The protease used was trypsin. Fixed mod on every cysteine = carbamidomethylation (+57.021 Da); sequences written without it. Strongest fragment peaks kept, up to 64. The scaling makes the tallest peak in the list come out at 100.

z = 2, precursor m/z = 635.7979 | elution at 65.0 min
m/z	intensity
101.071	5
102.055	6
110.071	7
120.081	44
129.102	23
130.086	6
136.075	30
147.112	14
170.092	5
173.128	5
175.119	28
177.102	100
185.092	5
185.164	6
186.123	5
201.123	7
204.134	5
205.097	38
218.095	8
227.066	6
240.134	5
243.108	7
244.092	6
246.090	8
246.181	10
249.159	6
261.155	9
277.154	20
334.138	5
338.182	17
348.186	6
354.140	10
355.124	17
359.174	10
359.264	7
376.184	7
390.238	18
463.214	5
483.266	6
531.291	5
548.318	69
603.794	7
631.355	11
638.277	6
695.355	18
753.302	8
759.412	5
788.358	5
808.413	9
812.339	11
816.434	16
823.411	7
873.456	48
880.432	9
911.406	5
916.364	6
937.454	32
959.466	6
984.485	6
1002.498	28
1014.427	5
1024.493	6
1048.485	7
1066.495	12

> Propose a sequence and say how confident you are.
#1 GFEGGQM[Oxidation]PLYR 0.85
#2 GFEGGQM[Oxidation]PIYR 0.10

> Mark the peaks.
101.07	imm(Q)
102.06	imm(E)
120.08	imm(F)
136.08	imm(Y)
175.12	y1
177.10	a2
205.10	b2
243.11	int(GGQ)
244.09	int(EGG)
249.16	int(LY-CO)
277.15	int(LY)
334.14	b3
338.18	y2
531.29	y4-NH3
548.32	y4
603.79	precursor-CH4SO^2
631.36	y5-CH4SO
695.36	y5
759.41	y6-CH4SO
816.43	y7-CH4SO
823.41	y6
873.46	y8-CH4SO
880.43	y7
937.45	y8
1002.50	y9-CH4SO
1048.49	y9-H2O
1066.50	y9

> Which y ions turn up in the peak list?
y1, y2, y4, y5, y6, y7, y8 and y9.

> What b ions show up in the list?
b2 and b3.